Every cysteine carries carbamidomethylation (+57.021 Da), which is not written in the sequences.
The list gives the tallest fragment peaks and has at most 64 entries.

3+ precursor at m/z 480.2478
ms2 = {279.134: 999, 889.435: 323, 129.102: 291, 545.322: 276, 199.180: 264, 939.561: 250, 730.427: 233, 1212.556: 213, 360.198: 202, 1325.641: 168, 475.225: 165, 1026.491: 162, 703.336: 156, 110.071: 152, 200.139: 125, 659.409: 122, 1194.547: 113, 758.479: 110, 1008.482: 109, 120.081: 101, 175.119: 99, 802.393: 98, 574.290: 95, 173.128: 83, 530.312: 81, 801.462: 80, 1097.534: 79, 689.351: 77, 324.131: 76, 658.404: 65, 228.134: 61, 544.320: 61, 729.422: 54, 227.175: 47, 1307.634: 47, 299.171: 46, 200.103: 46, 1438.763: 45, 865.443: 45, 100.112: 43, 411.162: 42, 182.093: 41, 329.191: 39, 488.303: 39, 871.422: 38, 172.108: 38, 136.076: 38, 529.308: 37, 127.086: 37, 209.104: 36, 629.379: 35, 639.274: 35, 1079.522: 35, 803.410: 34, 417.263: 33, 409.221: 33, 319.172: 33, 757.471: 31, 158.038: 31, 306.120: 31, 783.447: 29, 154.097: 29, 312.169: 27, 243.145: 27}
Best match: LLDAHSVEVDGQR (0.99)
Calculated mass: 1437.7212 Da | Error: +0.3 ppm | Explained intensity: 55%
Annotation: 175.119 y1, 360.198 y3, 475.225 y4, 574.290 y5, 703.336 y6, 889.435 y8, 1026.491 y9, 1097.534 y10, 1212.556 y11, 1325.641 y12, 227.175 b2, 319.172 b6 2+, 865.443 b8, 279.134 y5-NH3 2+, 871.422 y8-H2O, 1008.482 y9-H2O, 1194.547 y11-H2O, 1307.634 y12-H2O, 199.180 a2, 209.104 internal AH, 324.131 internal DAH, 411.162 internal DAHS, 110.071 immonium H

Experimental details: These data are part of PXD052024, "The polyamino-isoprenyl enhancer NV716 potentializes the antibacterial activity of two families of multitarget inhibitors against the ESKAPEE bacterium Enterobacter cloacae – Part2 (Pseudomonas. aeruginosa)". In terms of species, the sample is from Pseudomonas aeruginosa BWHPSA046. Conditions of this sample: strain: PAO1; material: total cell lysate; extract: streptavidin enrichment of desthiobiotin-clicked proteins. Enzyme used for proteolysis: trypsin. Measured on Q Exactive Plus. These are deconvoluted peaks, so an ion of higher charge, the precursor included, can appear at its 1+ m/z.